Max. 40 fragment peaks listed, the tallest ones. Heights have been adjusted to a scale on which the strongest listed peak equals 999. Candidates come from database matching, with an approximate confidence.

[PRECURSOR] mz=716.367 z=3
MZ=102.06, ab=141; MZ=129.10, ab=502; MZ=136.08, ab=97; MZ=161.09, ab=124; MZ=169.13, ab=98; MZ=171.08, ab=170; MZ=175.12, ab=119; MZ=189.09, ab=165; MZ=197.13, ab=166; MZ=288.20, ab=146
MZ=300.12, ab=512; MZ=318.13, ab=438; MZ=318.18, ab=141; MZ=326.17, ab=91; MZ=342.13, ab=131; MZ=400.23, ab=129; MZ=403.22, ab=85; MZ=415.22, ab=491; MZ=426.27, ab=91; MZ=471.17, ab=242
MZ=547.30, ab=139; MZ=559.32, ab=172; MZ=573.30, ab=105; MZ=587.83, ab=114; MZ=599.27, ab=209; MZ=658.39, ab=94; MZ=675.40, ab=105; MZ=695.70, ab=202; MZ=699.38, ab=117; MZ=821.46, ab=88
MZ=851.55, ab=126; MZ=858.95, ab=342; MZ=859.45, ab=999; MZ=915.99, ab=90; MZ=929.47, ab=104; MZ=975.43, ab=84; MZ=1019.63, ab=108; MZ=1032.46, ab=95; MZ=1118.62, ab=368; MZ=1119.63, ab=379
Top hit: TSEIPDEEKPSIYVGAIGNK 90%
Calculated monoisotopic mass: 2146.0794 Da; Backbone bonds with an ion: 8 of 19; Precursor neutral mass: 2146.079 Da
Peak annotations:
immonium E	102.06
y1-H2O	129.10
immonium Y	136.08
a2	161.09
b2-H2O	171.08
b2	189.09
b3-H2O	300.12
b3	318.13
y3	318.18
int. IPD	326.17
int. PDE	342.13
int. KPSI	426.27
int. PDEE	471.17
y6	559.32
int. PDEEK	599.27
y7	658.39
y8	821.46
y16²⁺	858.95
y11	1118.62
y11 iso1	1119.63

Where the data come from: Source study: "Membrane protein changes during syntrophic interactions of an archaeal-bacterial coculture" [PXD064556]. Species listed for the study: Nitratidesulfovibrio vulgaris str. Hildenborough and Methanococcus maripaludis S2. Recorded for this sample: treatment: monoculture; material: whole cells; medium: CCMA medium, anaerobic, 37 °C; time: stationary phase. The peptides result from digestion with trypsin. The mass spectrometer used was Orbitrap Exploris 480, with HCD as the fragmentation method.